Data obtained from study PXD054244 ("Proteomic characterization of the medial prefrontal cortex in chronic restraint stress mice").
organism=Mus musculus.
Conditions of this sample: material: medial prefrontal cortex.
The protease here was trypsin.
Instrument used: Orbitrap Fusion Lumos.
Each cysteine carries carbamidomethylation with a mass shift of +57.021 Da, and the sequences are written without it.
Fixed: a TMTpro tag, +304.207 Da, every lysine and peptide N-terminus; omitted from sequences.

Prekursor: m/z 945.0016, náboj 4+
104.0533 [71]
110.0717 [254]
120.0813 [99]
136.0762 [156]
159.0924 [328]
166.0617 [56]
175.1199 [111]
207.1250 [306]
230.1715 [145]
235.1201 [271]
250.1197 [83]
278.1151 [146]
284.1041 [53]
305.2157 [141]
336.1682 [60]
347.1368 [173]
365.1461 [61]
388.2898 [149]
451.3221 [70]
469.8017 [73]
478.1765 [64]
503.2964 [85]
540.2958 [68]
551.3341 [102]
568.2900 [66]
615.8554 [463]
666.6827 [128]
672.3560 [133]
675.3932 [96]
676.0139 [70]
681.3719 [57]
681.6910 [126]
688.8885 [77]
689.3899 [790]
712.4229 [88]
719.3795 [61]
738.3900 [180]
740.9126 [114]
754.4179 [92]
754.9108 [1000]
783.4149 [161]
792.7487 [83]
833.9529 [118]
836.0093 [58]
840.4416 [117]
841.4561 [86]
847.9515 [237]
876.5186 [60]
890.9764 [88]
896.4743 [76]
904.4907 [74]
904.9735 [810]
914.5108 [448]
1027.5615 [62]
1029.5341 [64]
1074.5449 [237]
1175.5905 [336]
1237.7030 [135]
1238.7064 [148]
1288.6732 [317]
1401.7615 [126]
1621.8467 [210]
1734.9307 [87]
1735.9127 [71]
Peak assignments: 754.9108 is b7^2 | 904.9735 is b9^2 | 689.3899 is b6^2 | 615.8554 is b5^2 | 914.5108 is y9 | 1175.5905 is y11 | 159.0924 is imm(W) | 1288.6732 is y12 | 207.1250 is PH-28 internal | 235.1201 is PH internal | 110.0717 is imm(H) | 1074.5449 is y10 | 847.9515 is b8^2 | 1621.8467 is y15 | 738.3900 is b13^3 | 136.0762 is imm(Y) | 278.1151 is NY internal | 305.2157 is whole tag | 1401.7615 is y13 | 681.6910 is b11^3 | 175.1199 is y1 | 551.3341 is b4^2 | 120.0813 is imm(F) | 1734.9307 is y16 | 503.2964 is y5 | 250.1197 is NY-28 internal | 792.7487 is b14^3 | 469.8017 is b3^2 | 104.0533 is imm(M) | 568.2900 is PHLGY internal | 719.3795 is b12^3 | 681.3719 is PHLGYI internal
Proposed peptide: SKNYEFMWNPHLGYILTCPSNLGTGLR
Certainty: 99%
Monoisotopic mass: 3775.9464 Da
Precursor error: +8.2 ppm
Matched intensity: 72%
Backbone bonds with an ion: 17 of 26
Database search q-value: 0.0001
Protein: Creatine kinase B-type (Ckb, Q04447)